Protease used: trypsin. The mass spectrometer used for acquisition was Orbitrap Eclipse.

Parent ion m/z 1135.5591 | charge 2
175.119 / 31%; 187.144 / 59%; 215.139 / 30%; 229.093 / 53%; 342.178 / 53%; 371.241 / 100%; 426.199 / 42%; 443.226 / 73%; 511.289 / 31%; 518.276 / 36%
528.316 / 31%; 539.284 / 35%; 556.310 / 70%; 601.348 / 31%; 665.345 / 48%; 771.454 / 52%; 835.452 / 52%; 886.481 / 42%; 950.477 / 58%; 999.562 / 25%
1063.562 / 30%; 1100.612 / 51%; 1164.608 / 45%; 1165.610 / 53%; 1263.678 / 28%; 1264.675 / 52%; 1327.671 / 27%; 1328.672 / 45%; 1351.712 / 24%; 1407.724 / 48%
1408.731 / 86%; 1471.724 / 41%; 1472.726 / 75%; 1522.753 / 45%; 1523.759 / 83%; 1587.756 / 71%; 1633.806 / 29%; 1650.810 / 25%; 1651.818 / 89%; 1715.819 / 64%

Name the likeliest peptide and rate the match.
TLNNIQDGSYTIDAVFM[Oxidation]PVR
Chance of being right: 0.99
Other possibilities: n/a

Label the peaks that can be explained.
[(175.119, "y1"), (187.144, "a2"), (215.139, "b2"), (229.093, "internal-NN"), (342.178, "internal-LNN"), (371.241, "y3"), (426.199, "b4-NH3"), (443.226, "b4"), (518.276, "y4"), (528.316, "a5"), (539.284, "b5-NH3"), (556.310, "b5"), (601.348, "y5-CH4SO"), (665.345, "y5"), (771.454, "y7-CH4SO"), (835.452, "y7"), (886.481, "y8-CH4SO"), (950.477, "y8"), (999.562, "y9-CH4SO"), (1063.562, "y9"), (1100.612, "y10-CH4SO"), (1164.608, "y10"), (1165.610, "y10 M+1"), (1263.678, "y11-CH4SO"), (1327.671, "y11"), (1407.724, "y13-CH4SO"), (1471.724, "y13"), (1522.753, "y14-CH4SO"), (1587.756, "b15-H2O"), (1650.810, "y15-CH4SO")]